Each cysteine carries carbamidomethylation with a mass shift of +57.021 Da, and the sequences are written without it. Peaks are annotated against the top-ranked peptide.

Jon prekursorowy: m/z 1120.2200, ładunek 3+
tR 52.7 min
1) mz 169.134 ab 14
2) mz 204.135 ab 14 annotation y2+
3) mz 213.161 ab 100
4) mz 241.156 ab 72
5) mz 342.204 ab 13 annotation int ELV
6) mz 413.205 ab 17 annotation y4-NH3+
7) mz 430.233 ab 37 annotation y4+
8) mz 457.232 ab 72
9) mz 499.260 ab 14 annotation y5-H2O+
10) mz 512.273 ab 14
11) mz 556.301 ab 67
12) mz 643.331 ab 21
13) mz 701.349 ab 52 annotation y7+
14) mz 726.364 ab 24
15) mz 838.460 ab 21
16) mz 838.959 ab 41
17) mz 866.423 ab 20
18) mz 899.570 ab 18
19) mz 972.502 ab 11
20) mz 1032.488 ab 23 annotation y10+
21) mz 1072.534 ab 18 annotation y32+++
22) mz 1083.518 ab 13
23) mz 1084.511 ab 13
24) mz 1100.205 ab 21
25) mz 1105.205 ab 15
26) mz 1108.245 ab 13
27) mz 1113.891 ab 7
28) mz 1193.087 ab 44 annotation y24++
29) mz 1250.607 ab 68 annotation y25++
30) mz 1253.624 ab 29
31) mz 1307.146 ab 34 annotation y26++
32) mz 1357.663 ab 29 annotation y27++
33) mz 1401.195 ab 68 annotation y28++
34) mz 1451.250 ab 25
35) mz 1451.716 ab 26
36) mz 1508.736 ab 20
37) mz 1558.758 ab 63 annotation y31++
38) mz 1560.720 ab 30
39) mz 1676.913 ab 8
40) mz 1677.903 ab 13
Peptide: [+42.0106]-TVTDVSTIDGNAAELVSGRPVSDTTEPSSPEGK
Confidence: 0.90
PTMs: acetylation on the N-terminus | Elemental formula: C139H228N38O58 | Theoretical neutral mass: 3357.6060 Da | Precursor mass error: +9.6 ppm | Matched intensity: 40% | Neutral mass: 3357.638 Da | Residues the ladder does not order: T3-V5, G10-D23, T24-E26, P27-S29, P30-E31, G32-K33

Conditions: Species of origin: Homo sapiens. Ions fragmented via HCD.